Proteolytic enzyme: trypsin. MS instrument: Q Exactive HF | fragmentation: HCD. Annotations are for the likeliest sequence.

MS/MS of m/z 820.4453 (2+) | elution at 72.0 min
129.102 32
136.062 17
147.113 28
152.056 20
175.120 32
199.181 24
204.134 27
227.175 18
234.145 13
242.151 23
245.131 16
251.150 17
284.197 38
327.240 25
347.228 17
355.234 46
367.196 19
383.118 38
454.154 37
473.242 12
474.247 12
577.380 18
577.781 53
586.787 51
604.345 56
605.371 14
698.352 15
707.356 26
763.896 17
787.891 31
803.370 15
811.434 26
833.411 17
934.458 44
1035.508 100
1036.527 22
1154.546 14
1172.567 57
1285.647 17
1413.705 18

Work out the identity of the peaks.
175.120 -> y1+, 199.181 -> a2+, 227.175 -> b2+, 242.151 -> int(LGA), 251.150 -> int(LH), 284.197 -> b3+, 327.240 -> a4+, 355.234 -> b4+, 577.380 -> a6+, 577.781 -> y11-H2O++, 586.787 -> y11++, 604.345 -> y6+, 605.371 -> b6+, 698.352 -> y14-H2O++, 707.356 -> y14++, 763.896 -> y15++, 811.434 -> precursor-H2O++, 833.411 -> y8+, 934.458 -> y9+, 1035.508 -> y10+, 1154.546 -> y11-H2O+, 1172.567 -> y11+, 1285.647 -> y12+, 1413.705 -> y14+

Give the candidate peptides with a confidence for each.
ILGALHTTNDGTISAR (confident, 99%)

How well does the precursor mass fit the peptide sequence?
By calculation the m/z is 820.4417, which means an error of +4.3 ppm.

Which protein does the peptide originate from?
Dimethylglycine dehydrogenase, mitochondrial (CELE_Y37E3.17, A0A486WWC6, Caenorhabditis elegans), residues 172 to 187.

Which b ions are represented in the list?
b2, b3, b4 and b6.